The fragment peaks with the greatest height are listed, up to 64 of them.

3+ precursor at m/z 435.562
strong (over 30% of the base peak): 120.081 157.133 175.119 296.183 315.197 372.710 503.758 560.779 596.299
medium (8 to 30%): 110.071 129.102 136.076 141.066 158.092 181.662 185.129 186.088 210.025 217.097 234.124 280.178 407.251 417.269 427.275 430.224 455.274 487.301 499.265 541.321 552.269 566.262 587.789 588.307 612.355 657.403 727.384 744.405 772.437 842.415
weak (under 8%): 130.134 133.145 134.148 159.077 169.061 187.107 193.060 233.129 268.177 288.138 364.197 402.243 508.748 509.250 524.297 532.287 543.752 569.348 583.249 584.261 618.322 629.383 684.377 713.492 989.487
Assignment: LANFDDANLRR
P(correct): 99%
Alternatives: n/a
Modified residues: none; Elemental formula: C55H89N19O18; Theoretical neutral mass: 1303.6633 Da; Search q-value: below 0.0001; Protein: Probable cell division protein WhiA (whiA, P9WF45); Position in protein: 224-234; Taxon: Mycobacterium tuberculosis; Order not fixed by the main ion series: A7-R10
Labelled peaks: immonium F 120.081; a2 157.133; y1-NH3 158.092; y1 175.119; b2 185.129; int(AN) 186.088; y5(2+) 315.197; y6-NH3(2+) 364.197; y6(2+) 372.710; y3-NH3 427.275; y7(2+) 430.224; int(ANLR) 455.274; y8(2+) 503.758; y4-NH3 541.321; y9-NH3(2+) 552.269; y9(2+) 560.779; y10-NH3(2+) 587.789; y10(2+) 596.299; y5-NH3 612.355; y5 629.383; y6-NH3 727.384; y7-NH3 842.415; y8-NH3 989.487

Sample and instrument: Sample: Mycobacterium tuberculosis H37Rv. Digestion enzyme: trypsin. The data come from Orbitrap Eclipse.